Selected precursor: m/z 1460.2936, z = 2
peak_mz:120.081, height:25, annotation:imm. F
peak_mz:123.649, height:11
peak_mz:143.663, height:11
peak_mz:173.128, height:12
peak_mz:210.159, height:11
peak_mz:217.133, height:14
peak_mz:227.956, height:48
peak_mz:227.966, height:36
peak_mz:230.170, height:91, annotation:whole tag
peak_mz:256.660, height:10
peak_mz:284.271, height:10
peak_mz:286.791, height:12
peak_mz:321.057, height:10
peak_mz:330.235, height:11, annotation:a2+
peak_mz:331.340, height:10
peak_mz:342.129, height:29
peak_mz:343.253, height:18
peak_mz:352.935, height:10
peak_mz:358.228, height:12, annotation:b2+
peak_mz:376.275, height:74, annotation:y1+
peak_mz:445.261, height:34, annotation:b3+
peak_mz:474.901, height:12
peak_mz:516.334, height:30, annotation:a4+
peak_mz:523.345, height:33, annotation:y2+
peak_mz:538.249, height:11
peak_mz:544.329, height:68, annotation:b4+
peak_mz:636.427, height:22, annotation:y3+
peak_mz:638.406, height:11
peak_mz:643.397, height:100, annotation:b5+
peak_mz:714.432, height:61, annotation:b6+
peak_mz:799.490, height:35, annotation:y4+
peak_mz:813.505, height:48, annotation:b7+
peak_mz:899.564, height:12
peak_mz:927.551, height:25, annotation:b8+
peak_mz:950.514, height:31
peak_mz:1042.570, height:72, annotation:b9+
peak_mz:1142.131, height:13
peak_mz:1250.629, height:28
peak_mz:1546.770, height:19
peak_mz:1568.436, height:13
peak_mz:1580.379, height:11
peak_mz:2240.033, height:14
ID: [+229.1629]-GASVVAVNDPFIDVNYMVYLFK[+229.1629]
Probability: 99%
Modified residues: a TMT 6/10/11-plex tag on the N-terminus and a TMT 6/10/11-plex tag on K22 | Elemental formula: C132[13C]8H213N27[15N]2O36S | Monoisotopic mass: 2918.5658 Da | Precursor error: +2.4 ppm | Explained intensity: 63% | Observed mass: 2918.573 Da | Residues the ladder does not order: G1-A2, P10-V18

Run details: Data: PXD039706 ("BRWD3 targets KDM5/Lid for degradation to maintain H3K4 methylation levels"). Taxon: Drosophila melanogaster. Sample details: material: embryos; time: 18-24 h after egg laying; extract: anti-HA immunoprecipitation; mixed conditions: BRWD3-HA IP and Oregon-R control IP, 3 replicates each. Enzyme used for proteolysis: trypsin. The spectra come from Orbitrap Fusion, and fragmentation was by HCD.